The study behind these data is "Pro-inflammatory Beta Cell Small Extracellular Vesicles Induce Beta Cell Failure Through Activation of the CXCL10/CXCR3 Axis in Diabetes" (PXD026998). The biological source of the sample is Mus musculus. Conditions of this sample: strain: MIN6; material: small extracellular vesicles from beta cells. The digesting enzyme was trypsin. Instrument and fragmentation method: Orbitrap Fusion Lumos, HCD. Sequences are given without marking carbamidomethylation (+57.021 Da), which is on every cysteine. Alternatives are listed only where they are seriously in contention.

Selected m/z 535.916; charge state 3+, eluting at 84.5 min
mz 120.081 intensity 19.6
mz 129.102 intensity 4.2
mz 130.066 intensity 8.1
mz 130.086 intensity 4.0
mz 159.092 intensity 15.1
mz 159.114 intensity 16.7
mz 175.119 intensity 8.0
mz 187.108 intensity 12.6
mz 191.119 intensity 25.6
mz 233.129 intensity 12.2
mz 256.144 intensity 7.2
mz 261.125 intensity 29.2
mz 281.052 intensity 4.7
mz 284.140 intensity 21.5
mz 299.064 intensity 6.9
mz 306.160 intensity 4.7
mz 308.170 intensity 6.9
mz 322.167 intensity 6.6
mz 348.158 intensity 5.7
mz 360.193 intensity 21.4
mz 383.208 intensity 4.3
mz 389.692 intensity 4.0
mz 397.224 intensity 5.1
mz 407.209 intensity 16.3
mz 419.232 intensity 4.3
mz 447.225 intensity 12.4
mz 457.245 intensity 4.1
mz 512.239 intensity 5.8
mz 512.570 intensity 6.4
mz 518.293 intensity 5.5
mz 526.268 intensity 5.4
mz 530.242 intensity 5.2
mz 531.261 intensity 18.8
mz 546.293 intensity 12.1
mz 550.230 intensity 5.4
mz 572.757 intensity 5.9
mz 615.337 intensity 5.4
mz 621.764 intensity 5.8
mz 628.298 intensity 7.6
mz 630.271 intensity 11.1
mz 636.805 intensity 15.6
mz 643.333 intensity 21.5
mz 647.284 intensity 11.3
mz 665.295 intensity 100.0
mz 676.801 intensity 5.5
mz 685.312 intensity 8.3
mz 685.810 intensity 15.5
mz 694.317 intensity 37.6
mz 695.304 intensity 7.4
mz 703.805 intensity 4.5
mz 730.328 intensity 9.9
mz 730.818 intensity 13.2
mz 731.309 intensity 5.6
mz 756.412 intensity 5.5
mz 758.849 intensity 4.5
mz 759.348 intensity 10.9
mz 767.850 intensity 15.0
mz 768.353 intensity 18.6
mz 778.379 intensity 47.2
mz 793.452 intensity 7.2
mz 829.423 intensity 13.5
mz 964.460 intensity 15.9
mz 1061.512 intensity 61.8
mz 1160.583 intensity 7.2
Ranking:
- AFDSGIIPMEFVNK plus a calcium ion in place of two protons (+37.947 Da), site not determined (0.25)
- EGHGSSSFDRELER (0.10)
- other (0.65)
More than one peptide fits the precursor and some of the fragments.
Observed mass: 1604.726 Da
Interpreted peaks (first sequence): 694.317 (y12++), 191.119 (a2+), 120.081 (immonium F), 768.353 (y13++ iso1), 636.805 (y11++), 685.810 (y12-NH3++), 767.850 (y13++), 759.348 (y13-NH3++), 685.312 (y12-H2O++), 628.298 (y11-NH3++), 512.570 (y13+++ iso1), 512.239 (y13+++), 530.242 (p-NH3+++), 758.849 (y13-H2O++), 129.102 (y1-H2O+), 130.086 (y1-NH3+)